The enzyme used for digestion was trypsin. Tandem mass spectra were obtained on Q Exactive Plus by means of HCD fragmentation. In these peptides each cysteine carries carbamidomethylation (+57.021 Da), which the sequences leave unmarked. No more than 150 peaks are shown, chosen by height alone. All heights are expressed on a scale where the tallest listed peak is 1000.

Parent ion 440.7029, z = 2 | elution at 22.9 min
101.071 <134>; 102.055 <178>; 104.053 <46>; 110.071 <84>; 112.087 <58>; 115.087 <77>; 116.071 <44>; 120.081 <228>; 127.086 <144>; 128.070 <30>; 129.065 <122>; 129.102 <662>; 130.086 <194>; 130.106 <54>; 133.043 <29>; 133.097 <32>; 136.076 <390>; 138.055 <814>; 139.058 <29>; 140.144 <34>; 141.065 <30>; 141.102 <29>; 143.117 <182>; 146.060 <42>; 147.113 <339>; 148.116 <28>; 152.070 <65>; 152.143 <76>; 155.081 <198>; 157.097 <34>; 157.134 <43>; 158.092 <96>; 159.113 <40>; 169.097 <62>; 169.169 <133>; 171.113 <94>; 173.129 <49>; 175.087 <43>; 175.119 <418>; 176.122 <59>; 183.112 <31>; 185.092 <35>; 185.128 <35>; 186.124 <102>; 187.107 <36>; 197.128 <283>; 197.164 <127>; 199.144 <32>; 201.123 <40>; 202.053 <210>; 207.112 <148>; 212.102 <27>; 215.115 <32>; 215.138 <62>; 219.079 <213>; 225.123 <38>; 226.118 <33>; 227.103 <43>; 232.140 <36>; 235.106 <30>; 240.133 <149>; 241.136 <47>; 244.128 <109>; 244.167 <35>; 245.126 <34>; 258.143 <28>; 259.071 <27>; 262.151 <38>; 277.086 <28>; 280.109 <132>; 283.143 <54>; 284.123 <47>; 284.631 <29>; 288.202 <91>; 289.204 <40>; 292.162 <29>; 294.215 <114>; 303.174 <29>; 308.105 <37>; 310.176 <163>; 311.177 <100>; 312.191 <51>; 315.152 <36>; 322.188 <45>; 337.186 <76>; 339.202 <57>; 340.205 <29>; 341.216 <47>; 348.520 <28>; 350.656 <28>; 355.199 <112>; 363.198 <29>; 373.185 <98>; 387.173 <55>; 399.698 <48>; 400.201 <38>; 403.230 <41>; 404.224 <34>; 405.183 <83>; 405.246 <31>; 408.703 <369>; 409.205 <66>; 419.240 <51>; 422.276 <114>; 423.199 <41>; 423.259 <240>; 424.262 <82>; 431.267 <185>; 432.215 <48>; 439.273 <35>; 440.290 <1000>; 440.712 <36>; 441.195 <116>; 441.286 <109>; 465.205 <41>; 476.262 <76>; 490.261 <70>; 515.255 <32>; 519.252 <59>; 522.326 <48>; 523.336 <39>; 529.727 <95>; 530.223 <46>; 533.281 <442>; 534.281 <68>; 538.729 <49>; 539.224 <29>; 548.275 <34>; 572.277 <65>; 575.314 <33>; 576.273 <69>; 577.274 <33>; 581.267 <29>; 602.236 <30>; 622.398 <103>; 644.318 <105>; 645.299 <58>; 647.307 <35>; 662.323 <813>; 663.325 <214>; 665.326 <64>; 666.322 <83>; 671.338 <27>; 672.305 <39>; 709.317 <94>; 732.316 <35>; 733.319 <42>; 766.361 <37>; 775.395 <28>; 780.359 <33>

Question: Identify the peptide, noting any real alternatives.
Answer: AM(+15.99)EGGPFR (confidence 0.99)

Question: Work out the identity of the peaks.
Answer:
| m/z | ion |
|---|---|
| 102.055 | imm E |
| 104.053 | imm M |
| 112.087 | imm R-NH3 |
| 120.081 | imm F |
| 155.081 | b2-CH4SO |
| 158.092 | y1-NH3 |
| 175.119 | y1 |
| 176.122 | y1 isotope |
| 212.102 | int(GGP) |
| 219.079 | b2 |
| 284.123 | b3-CH4SO |
| 322.188 | y2 |
| 373.185 | y7-CH4SO++ |
| 405.183 | y7++ |
| 408.703 | prec-CH4SO++ |
| 409.205 | prec-CH4SO++ isotope |
| 419.240 | y3 |
| 476.262 | y4 |
| 533.281 | y5 |
| 534.281 | y5 isotope |
| 644.318 | y6-H2O |
| 645.299 | y6-NH3 |
| 662.323 | y6 |
| 663.325 | y6 isotope |